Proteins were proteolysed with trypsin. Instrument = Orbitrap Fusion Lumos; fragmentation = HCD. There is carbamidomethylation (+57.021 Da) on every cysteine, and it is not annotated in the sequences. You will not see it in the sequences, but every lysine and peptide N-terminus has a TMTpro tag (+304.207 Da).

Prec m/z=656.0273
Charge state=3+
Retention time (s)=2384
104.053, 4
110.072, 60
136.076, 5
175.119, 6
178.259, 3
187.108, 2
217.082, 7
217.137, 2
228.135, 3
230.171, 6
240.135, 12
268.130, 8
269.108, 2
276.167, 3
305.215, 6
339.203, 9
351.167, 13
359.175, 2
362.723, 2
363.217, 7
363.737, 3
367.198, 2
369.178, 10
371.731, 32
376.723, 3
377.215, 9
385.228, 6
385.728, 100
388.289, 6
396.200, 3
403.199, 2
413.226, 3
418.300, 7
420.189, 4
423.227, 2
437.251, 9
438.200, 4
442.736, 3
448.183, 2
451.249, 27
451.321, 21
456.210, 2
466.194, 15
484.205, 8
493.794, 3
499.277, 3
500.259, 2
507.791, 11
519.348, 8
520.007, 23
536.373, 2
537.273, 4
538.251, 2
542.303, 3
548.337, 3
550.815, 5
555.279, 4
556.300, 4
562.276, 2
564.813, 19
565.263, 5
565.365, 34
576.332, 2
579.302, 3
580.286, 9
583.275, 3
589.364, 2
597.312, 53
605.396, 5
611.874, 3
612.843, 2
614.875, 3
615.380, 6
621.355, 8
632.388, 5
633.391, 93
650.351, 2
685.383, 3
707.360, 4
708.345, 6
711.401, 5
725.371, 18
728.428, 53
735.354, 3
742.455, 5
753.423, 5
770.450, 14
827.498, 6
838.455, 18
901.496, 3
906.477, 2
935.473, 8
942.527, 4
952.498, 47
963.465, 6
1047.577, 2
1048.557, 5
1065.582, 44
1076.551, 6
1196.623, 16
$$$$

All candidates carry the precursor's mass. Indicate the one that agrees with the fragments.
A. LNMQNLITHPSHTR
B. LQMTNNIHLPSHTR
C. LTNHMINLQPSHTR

The answer is C, LTNHMINLQPSHTR.

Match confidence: 99%
Assignments: 175.119 y1, 276.167 y2, 413.226 y3, 500.259 y4, 597.312 y5, 725.371 y6, 838.455 y7, 952.498 y8, 1065.582 y9, 1196.623 y10, 418.300 b1, 519.348 b2, 633.391 b3, 770.450 b4, 385.728 b4++, 901.496 b5, 451.249 b5++, 507.791 b6++, 564.813 b7++, 621.355 b8++, 685.383 b9++, 396.200 y3-NH3, 579.302 y5-H2O, 580.286 y5-NH3, 707.360 y6-H2O, 708.345 y6-NH3, 935.473 y8-NH3, 1047.577 y9-H2O, 1048.557 y9-NH3, 615.380 b3-H2O, 753.423 b4-NH3, 376.723 b4-H2O++, 377.215 b4-NH3++, 442.736 b5-NH3++, 499.277 b6-NH3++, 556.300 b7-NH3++, 612.843 b8-NH3++, 605.396 a3, 742.455 a4, 650.351 prec-NH3+++, 228.135 internal IN, 269.108 internal HM, 339.203 internal LQP, 359.175 internal MIN, 104.053 immonium M, 110.072 immonium H, 305.215 cleaved tag